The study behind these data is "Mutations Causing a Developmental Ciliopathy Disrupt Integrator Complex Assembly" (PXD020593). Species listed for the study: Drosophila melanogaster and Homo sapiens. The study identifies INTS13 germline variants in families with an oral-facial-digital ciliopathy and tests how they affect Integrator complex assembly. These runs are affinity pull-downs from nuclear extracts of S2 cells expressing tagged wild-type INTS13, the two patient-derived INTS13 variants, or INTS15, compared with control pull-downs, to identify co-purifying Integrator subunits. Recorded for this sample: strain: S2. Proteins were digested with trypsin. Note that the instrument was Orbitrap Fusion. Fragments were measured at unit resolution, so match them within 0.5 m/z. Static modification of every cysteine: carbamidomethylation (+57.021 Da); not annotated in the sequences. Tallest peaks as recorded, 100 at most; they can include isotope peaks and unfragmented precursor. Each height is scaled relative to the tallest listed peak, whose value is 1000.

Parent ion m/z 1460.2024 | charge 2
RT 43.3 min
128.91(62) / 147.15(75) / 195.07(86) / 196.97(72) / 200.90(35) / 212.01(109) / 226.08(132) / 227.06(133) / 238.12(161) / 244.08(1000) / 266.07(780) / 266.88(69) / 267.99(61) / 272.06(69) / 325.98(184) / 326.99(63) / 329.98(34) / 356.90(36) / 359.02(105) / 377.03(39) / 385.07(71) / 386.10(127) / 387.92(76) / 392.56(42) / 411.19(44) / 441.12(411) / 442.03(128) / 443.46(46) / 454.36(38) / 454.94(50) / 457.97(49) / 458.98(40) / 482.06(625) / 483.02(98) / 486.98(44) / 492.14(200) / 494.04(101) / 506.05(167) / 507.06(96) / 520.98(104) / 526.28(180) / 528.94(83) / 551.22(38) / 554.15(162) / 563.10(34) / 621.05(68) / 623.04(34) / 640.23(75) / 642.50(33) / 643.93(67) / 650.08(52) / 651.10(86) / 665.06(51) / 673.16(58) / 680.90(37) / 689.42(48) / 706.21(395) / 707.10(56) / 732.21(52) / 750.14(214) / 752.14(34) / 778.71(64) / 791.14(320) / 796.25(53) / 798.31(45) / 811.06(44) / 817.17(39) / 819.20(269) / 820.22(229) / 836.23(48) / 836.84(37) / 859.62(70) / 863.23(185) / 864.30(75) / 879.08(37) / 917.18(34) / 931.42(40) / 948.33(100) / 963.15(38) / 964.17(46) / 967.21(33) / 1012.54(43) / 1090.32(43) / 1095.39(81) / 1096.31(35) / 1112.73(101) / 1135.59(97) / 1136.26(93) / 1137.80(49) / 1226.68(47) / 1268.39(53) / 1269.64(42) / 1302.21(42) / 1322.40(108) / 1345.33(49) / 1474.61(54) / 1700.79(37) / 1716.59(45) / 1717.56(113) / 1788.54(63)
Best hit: [-17.0265]-QCLPPAPEVDIPIDAEQTVLEDFDPK
ID confidence: firm
PTMs: cyclisation to pyroglutamate on the N-terminus
Formula: C130H199N29O45S
Precursor mass error: +0.2 ppm
Bond coverage: 12 of 25
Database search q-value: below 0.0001
From protein: DnaJ-like-2, isoform A (Droj2, Q9VFV9)
Order taken from the database: Q1-C2, P5-A6, P7-D10, P12-V19, P25-K26
Assigned peaks:
- y2, 244.08
- b4, 482.06
- y6, 750.14
- y7, 863.23
- y4, 506.05
- y2-NH3, 227.06
- y2-H2O, 226.08
- y3, 359.02
- b4 isotope, 483.02
- y20++, 1135.59
- y7 isotope, 864.30
- b3, 385.07
- b2, 272.06
- y5, 621.05
- y1-H2O, 128.91
- b6, 650.08
- y6-H2O, 732.21
- y15, 1716.59
- b10, 1090.32
- a5, 551.22